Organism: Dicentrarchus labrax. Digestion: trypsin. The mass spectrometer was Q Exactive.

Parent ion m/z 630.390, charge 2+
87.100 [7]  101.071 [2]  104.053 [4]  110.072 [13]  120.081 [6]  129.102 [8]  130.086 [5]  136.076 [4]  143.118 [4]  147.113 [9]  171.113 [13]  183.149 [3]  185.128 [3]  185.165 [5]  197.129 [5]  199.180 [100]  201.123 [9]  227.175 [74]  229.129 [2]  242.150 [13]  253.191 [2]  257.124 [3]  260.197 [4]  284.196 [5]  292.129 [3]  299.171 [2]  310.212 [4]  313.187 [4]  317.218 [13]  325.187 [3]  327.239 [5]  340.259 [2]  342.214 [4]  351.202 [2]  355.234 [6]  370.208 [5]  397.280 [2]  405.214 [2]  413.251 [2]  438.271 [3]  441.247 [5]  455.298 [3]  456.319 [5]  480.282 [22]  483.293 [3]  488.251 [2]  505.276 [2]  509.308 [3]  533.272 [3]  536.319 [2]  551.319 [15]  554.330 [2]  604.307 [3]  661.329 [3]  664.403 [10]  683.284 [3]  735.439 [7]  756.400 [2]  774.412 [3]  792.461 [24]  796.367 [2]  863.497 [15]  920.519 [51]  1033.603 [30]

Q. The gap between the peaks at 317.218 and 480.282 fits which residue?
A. Gap 163.064: tyrosine (Y), residue mass 163.063.

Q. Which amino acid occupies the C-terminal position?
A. K, that is, lysine.

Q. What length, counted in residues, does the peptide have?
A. 13 residues.

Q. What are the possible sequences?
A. LLLGAGALAYGIK
Match probability: 99%

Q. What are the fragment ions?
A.
129.10,y1-H2O
130.09,y1-NH3
136.08,Imm-Y
143.12,internal LG-CO
147.11,y1
171.11,internal LG
185.13,internal AL
199.18,a2
227.18,b2
242.15,internal LGA
257.12,internal GAGA
260.20,y2
284.20,internal LLG
292.13,internal AYG
299.17,internal LGAG
313.19,internal AGAL
317.22,y3
340.26,b3
355.23,internal LLGA
397.28,b4
405.21,internal LAYG
480.28,y4
551.32,y5
664.40,y6
735.44,y7
792.46,y8
863.50,y9
920.52,y10
1033.60,y11

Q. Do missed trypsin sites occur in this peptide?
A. None.

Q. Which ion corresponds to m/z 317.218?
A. m/z 317.218 is labelled y3, which refers to the last 3 residues (GIK), charge 1+.

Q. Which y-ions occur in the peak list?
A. y1, y2, y3, y4, y5, y6, y7, y8, y9, y10 and y11.

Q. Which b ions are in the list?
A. b2, b3 and b4.